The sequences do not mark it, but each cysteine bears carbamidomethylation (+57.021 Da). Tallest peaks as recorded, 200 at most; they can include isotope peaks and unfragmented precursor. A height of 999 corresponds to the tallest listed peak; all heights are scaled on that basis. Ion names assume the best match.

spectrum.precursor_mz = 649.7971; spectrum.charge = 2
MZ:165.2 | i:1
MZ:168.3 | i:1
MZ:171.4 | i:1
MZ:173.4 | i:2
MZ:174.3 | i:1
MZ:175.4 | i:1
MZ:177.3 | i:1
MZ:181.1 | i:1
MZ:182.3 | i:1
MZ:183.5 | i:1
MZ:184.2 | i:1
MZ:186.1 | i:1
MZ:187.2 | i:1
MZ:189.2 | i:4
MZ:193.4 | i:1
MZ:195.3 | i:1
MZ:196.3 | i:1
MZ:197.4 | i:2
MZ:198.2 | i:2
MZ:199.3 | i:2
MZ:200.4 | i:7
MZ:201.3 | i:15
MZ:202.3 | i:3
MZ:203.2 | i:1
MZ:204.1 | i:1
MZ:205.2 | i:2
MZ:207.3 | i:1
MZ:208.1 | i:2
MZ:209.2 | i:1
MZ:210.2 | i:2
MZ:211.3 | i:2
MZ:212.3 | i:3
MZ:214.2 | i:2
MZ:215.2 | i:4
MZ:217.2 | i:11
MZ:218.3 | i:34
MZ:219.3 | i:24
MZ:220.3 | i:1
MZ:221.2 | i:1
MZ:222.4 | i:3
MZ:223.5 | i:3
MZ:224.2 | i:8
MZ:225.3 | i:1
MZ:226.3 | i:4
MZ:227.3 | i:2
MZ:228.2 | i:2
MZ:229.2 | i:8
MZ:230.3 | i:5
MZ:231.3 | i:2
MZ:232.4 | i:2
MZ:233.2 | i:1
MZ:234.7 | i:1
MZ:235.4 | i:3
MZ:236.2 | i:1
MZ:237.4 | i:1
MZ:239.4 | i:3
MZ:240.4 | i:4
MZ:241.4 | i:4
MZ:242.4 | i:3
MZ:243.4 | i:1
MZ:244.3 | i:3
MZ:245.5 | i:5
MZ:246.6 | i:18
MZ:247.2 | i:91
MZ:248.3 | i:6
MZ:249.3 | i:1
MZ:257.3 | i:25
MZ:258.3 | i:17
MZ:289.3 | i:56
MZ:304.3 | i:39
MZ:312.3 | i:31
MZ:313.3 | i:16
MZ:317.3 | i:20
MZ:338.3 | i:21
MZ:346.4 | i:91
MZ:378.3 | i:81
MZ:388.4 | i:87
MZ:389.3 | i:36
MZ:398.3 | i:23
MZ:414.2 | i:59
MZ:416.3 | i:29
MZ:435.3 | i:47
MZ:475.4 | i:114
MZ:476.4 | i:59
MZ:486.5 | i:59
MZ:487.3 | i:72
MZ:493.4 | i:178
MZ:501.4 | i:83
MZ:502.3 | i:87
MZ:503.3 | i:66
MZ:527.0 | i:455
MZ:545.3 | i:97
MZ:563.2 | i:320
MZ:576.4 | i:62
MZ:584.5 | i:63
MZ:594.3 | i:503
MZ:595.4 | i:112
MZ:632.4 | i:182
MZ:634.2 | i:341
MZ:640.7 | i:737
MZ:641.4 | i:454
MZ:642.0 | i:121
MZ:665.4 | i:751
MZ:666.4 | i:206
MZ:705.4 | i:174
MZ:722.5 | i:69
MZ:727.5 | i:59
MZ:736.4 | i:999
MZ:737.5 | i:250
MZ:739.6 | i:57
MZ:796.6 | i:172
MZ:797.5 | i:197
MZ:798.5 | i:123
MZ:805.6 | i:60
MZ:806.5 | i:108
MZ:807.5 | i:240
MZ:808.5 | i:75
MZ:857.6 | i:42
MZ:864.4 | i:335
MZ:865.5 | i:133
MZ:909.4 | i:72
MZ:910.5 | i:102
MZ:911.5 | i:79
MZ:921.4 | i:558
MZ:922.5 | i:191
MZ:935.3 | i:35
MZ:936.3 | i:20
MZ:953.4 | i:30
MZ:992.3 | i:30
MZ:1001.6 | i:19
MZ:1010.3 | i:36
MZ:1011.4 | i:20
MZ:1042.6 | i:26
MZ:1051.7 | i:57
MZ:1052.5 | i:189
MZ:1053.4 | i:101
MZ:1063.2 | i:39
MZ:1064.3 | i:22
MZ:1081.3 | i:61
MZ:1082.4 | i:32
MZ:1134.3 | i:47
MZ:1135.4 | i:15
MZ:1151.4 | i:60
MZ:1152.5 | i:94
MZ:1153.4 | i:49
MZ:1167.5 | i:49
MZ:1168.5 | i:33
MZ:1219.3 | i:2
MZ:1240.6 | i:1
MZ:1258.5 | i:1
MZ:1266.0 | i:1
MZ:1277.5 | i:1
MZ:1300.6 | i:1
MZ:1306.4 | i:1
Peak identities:
- 247.2: b2
- 289.3: y3
- 346.4: y4
- 378.3: b3
- 493.4: y5
- 527.0: y12^2+
- 545.3: b6-18
- 563.2: b6
- 594.3: y6
- 595.4: y6 isotope
- 634.2: b7
- 640.7: parent-18^2+
- 665.4: y7
- 666.4: y7 isotope
- 705.4: b8
- 736.4: y8
- 737.5: y8 isotope
- 807.5: y9
- 808.5: y9 isotope
- 864.4: y10
- 865.5: y10 isotope
- 921.4: y11
- 922.5: y11 isotope
- 935.3: b10-18
- 936.3: b10-18 isotope
- 953.4: b10
- 992.3: b11-18
- 1010.3: b11
- 1011.4: b11 isotope
- 1052.5: y12
- 1053.4: y12 isotope
- 1081.3: b12
- 1082.4: b12 isotope
- 1152.5: b13
- 1153.4: b13 isotope
- 1167.5: y13
- 1168.5: y13 isotope
Putative IDs:
* MDMGGAAATFGAAK | 99%
Chemical formula: C54H87N15O18S2; Intensity explained: 69%; Bonds covered: 13 of 13; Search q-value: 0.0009; Observed mass: 1297.580 Da; Residues the ladder does not order: none

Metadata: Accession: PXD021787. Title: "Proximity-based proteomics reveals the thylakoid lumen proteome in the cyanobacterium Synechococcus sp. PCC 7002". Organisms in this study: Synechococcus sp. and Picosynechococcus sp. PCC 7002. APEX2 proximity labelling was used to map the thylakoid lumen proteome of the cyanobacterium Synechococcus sp. PCC 7002. Biotinylated proteins from cells expressing lumen-targeted PsbU-APEX2 were compared with those from cells expressing cytoplasmic GFP-APEX2 (two independent samples each) by label-free proteomics. Conditions of this sample: strain: PCC 7002; material: cells; medium: A+ medium, 37 °C, continuous light; treatment: biotin-phenol 2.5 mM 30 min then H2O2 10 mM 1 min (APEX2 labelling); extract: streptavidin enrichment of biotinylated proteins, on-bead trypsin digest. Enzymatic digestion was performed using trypsin. The peptides were measured on Q Exactive HF-X. Low-resolution MS/MS; allow 0.5 m/z on fragment masses.